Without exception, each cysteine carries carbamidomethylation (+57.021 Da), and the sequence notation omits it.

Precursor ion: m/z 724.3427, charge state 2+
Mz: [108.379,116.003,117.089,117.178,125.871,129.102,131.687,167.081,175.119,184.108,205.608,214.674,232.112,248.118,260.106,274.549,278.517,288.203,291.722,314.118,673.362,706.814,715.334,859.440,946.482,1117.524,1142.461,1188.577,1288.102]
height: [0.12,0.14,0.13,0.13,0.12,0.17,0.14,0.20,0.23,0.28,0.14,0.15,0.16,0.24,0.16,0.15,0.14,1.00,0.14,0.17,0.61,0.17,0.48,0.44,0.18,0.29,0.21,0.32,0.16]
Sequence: QMAGNSWGNVDIR
Assignment confidence: 0.99
Not ruled out: none close
Calculated monoisotopic mass: 1446.6674 Da
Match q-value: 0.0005
Observed mass: 1446.671 Da
Fragment matches: 175.119 = y1, 288.203 = y2, 673.362 = y6, 859.440 = y7, 1188.577 = y11, 260.106 = b2, 314.118 = b3-NH3, 1142.461 = b11-H2O, 232.112 = a2, 715.334 = parent-H2O^2

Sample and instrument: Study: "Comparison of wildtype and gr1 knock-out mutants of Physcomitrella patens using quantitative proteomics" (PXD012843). Sample: Physcomitrium patens. Recorded for this sample: material: protonema; treatment: high light; time: 1 h; mixed genotypes: wild type background (plastid roGFP2 sensor line) and gr1 knockout. Protein cleavage by trypsin. Fragmentation by HCD; spectra measured on Q Exactive.